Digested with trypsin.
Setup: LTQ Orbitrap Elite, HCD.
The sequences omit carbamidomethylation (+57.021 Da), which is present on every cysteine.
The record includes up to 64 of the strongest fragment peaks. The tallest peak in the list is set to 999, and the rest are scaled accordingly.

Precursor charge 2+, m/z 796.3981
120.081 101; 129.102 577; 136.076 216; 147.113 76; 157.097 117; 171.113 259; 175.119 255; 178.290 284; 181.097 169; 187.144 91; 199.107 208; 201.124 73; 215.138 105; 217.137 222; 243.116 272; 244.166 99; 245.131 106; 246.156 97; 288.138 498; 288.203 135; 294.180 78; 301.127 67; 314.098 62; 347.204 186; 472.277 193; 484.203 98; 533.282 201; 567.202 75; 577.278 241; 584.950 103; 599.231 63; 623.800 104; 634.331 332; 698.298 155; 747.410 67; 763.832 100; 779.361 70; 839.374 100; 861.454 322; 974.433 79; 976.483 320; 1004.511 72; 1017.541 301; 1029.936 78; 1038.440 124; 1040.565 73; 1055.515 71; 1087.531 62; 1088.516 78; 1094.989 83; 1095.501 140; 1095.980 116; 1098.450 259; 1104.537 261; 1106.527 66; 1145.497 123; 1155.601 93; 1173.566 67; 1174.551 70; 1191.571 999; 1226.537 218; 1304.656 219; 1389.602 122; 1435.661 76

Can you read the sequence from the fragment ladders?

The precursor at m/z 796.3981, charge 2+, has a neutral mass of 1590.782 Da.

Start at 19.018 (water plus a proton) and follow the y series from the C-terminus:
y1 175.119: +156.101 = R
y2 246.156: +71.037 = A
y3 347.204: +101.048 = T
y4 533.282: +186.078 = W
y5 634.331: +101.049 = T
y6 747.410: +113.079 = L/I
y7 861.454: +114.044 = N
y8 976.483: +115.029 = D
y9 1104.537: +128.054 = Q
y10 1191.571: +87.034 = S
y11 1304.656: +113.085 = L/I
Subtract the last y ion from the whole peptide (MH+): 287.13 = possibly M + R, or T + W

b series, read from the N-terminus, beginning at a proton (1.007):
b ion 157.097: +156.090 = possibly R, or G + V
b ion 288.138: +131.041 = M

Sequence with mass gaps: [gap 156.090]MLSQDNLTWTAR. Read L as L or I.

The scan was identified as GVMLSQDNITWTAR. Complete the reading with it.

The gap of 156.090 is GV, calculated 156.090.
Its calculated mass is 1590.782 Da, and the precursor gives 1590.782.

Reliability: confident
Ion assignments: 129.102 [a2], 157.097 [b2], 175.119 [y1], 187.144 [int(IT-CO)], 201.124 [int(LS)], 215.138 [int(IT)], 217.137 [int(ML-CO)], 245.131 [int(ML)], 246.156 [y2], 288.138 [b3], 347.204 [y3], 533.282 [y4], 634.331 [y5], 747.410 [y6], 861.454 [y7], 976.483 [y8], 1104.537 [y9], 1173.566 [y10-H2O], 1174.551 [y10-NH3], 1191.571 [y10], 1304.656 [y11]